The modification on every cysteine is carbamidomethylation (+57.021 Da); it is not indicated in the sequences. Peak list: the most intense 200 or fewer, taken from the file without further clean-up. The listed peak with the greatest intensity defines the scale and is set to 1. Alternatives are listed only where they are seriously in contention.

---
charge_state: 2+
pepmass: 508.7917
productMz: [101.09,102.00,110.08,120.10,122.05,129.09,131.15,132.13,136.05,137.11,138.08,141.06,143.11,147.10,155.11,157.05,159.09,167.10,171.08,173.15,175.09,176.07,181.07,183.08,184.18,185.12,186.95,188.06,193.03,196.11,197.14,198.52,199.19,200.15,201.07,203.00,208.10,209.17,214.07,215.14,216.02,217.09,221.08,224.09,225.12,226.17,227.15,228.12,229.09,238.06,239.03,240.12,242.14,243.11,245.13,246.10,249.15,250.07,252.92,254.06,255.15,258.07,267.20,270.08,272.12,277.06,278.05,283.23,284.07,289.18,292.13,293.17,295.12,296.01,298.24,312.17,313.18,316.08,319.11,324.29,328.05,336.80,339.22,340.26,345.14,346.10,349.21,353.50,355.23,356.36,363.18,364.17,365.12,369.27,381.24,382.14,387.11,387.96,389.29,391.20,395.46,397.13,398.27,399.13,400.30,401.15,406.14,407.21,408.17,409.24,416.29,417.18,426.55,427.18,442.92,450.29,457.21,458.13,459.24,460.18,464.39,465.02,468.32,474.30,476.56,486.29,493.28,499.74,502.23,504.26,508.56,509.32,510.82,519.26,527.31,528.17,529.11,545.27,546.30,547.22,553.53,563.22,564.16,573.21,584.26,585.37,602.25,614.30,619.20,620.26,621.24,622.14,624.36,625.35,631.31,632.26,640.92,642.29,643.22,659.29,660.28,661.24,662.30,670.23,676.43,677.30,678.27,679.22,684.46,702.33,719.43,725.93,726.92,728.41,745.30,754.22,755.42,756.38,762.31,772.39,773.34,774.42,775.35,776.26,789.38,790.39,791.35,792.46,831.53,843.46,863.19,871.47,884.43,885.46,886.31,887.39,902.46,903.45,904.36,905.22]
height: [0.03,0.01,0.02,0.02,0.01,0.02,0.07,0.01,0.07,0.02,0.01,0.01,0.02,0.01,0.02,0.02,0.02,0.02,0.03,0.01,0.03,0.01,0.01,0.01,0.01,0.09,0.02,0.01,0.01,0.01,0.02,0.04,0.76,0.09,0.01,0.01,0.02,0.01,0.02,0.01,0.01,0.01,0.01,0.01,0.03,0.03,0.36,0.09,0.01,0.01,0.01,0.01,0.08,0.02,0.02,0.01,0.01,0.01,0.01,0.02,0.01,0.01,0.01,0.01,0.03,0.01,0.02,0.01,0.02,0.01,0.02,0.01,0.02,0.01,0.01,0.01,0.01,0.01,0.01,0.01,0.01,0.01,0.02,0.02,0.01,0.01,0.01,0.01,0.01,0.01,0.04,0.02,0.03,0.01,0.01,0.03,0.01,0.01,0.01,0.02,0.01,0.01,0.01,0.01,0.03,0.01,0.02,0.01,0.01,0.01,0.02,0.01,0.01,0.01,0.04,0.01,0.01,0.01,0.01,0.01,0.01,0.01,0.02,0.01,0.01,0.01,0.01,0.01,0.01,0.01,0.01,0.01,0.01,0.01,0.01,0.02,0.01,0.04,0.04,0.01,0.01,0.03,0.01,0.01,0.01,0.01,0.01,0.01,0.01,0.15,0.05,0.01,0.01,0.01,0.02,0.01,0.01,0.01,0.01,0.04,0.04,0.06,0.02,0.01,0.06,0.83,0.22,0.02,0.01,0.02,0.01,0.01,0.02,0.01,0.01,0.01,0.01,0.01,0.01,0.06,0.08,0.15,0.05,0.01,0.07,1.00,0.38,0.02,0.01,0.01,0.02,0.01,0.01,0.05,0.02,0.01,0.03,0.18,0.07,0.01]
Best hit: ILLGGYQSR[+10.0083] (firm)
Modified residues: a heavy SILAC label on R9 | Formula: C39[13C]6H75N9[15N]4O13 | Calculated mass: 1015.5690 Da | Precursor mass error: -0.1 ppm | From protein: Cell division cycle 5-like protein (CDC5L, Q99459) | Species: Homo sapiens | Measured neutral mass: 1015.569 Da | Order not fixed by the main ion series: none
Peak assignments: 136.05 = immonium Y | 167.10 = y1-18 | 185.12 = y1 | 199.19 = a2 | 227.15 = b2 | 272.12 = y2 | 382.14 = y3-18 | 400.30 = y3 | 545.27 = y4-18 | 563.22 = y4 | 564.16 = y4 isotope | 620.26 = y5 | 621.24 = y5 isotope | 659.29 = y6-18 | 660.28 = y6-17 | 677.30 = y6 | 678.27 = y6 isotope | 772.39 = y7-18 | 773.34 = y7-17 | 790.39 = y7 | 791.35 = y7 isotope | 885.46 = y8-18 | 886.31 = y8-18 isotope | 903.45 = y8 | 904.36 = y8 isotope

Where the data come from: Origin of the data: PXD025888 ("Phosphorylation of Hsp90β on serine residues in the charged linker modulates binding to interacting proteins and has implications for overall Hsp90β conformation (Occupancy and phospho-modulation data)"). The sample material stems from Homo sapiens. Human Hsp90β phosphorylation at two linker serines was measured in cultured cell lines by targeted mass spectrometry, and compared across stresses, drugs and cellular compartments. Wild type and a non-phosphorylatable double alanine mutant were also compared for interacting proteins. Recorded on Orbitrap Fusion. Low-resolution MS/MS; allow 0.5 m/z on fragment masses.